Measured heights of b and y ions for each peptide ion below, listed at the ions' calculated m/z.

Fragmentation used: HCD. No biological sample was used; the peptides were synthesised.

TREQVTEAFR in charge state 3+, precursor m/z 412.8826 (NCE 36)
x 175.1190, intensity 46, ion y1 | x 258.1561, intensity 14, ion b2 | x 312.1610, intensity 4, ion y5 2+ | x 322.1874, intensity 16, ion y2 | x 358.1903, intensity 7, ion b6 2+ | x 387.1987, intensity 33, ion b3 | x 393.2245, intensity 62, ion y3 | x 515.2573, intensity 100, ion b4 |
x 522.2671, intensity 61, ion y4 | x 614.3256, intensity 16, ion b5 | x 623.3148, intensity 63, ion y5 | x 715.3734, intensity 1, ion b6 | x 722.3832, intensity 3, ion y6

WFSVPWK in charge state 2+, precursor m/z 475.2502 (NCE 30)
x 147.1128, intensity 13, ion y1 | x 265.1603, intensity 2, ion y4 2+ | x 333.1921, intensity 9, ion y2 | x 334.1550, intensity 5, ion b2 | x 430.2449, intensity 100, ion y3 | x 529.3133, intensity 10, ion y4 | x 616.3453, intensity 41, ion y5 | x 763.4138, intensity 42, ion y6

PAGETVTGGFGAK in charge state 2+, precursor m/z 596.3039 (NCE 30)
x 147.1128, intensity 22, ion y1 | x 169.0972, intensity 86, ion b2 | x 218.1499, intensity 6, ion y2 | x 226.1186, intensity 53, ion b3 | x 275.1714, intensity 14, ion y3 | x 355.1612, intensity 56, ion b4 | x 422.2398, intensity 10, ion y4 | x 456.2089, intensity 14, ion b5 |
x 479.2613, intensity 10, ion y5 | x 536.2827, intensity 31, ion y6 | x 547.7775, intensity 3, ion y12 2+ | x 555.2773, intensity 8, ion b6 | x 637.3304, intensity 69, ion y7 | x 656.3250, intensity 5, ion b7 | x 736.3988, intensity 37, ion y8 | x 770.3679, intensity 7, ion b9 |
x 837.4465, intensity 63, ion y9 | x 966.4891, intensity 13, ion y10 | x 974.4578, intensity 4, ion b11 | x 1023.5106, intensity 100, ion y11 | x 1045.4949, intensity 3, ion b12 | x 1094.5476, intensity 64, ion y12

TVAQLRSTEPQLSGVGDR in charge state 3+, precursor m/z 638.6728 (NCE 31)
x 175.1190, intensity 18, ion y1 | x 201.1234, intensity 31, ion b2 | x 272.1605, intensity 3, ion b3 | x 347.1674, intensity 5, ion y3 | x 400.2191, intensity 4, ion b4 | x 446.2358, intensity 3, ion y4 | x 464.7460, intensity 36, ion y9 2+ | x 493.7669, intensity 3, ion b9 2+ |
x 503.2572, intensity 21, ion y5 | x 590.2892, intensity 52, ion y6 | x 606.3226, intensity 13, ion b11 2+ | x 701.3577, intensity 11, ion y13 2+ | x 703.3734, intensity 32, ion y7 | x 757.8997, intensity 11, ion y14 2+ | x 821.9290, intensity 8, ion y15 2+ | x 831.4319, intensity 9, ion y8 |
x 857.4476, intensity 100, ion y16 2+ | x 928.4847, intensity 18, ion y9 | x 986.5266, intensity 43, ion b9 | x 1211.6378, intensity 8, ion b11

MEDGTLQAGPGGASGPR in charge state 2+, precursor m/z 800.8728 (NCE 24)
x 261.0904, intensity 7, ion b2 | x 329.1932, intensity 8, ion y3 | x 376.1173, intensity 11, ion b3 | x 416.2252, intensity 6, ion y4 | x 534.1865, intensity 10, ion b5 | x 613.3178, intensity 7, ion y14 2+ | x 647.2705, intensity 6, ion b6 | x 698.3580, intensity 46, ion y8 |
x 755.3795, intensity 100, ion y9 | x 775.3291, intensity 18, ion b7 | x 826.4166, intensity 92, ion y10 | x 846.3662, intensity 20, ion b8 | x 954.4752, intensity 63, ion y11 | x 1067.5592, intensity 20, ion y12 | x 1168.6069, intensity 6, ion y13 | x 1225.6284, intensity 6, ion y14 |
x 1340.6553, intensity 6, ion y15